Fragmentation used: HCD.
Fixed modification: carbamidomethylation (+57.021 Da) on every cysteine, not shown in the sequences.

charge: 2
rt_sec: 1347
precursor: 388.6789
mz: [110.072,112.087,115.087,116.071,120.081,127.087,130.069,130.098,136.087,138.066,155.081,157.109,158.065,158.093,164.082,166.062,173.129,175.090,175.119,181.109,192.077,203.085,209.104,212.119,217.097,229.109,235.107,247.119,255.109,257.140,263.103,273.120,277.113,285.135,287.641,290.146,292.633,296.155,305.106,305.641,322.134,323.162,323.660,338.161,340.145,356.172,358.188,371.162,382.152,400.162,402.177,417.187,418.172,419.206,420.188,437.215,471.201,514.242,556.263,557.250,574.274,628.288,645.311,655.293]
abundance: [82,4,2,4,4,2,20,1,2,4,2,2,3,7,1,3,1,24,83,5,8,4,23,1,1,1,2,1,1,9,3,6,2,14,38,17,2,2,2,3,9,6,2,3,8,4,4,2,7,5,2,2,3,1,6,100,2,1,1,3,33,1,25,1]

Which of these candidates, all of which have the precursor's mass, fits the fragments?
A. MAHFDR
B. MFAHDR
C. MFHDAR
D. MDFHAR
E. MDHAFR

Choice A, MAHFDR.

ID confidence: very strong
Peak identities:
ion	m/z
y1	175.12
y2	290.15
y3	437.22
y4	574.27
y4²⁺	287.64
y5	645.31
y5²⁺	323.16
b2	203.09
b3	340.15
y1-H2O	157.11
y1-NH3	158.09
y2-NH3	273.12
y3-H2O	419.21
y3-NH3	420.19
y4-H2O	556.26
y4-NH3	557.25
y5-NH3	628.29
b3-H2O	322.13
b4-H2O²⁺	235.11
a2	175.09
int. AH-CO	181.11
int. AH	209.10
int. HF-CO	257.14
int. FD	263.10
int. HF	285.14
int. AHF	356.17
int. HFD	400.16
int. AHFD	471.20
imm(H)	110.07
imm(R-NH3)	112.09
imm(F)	120.08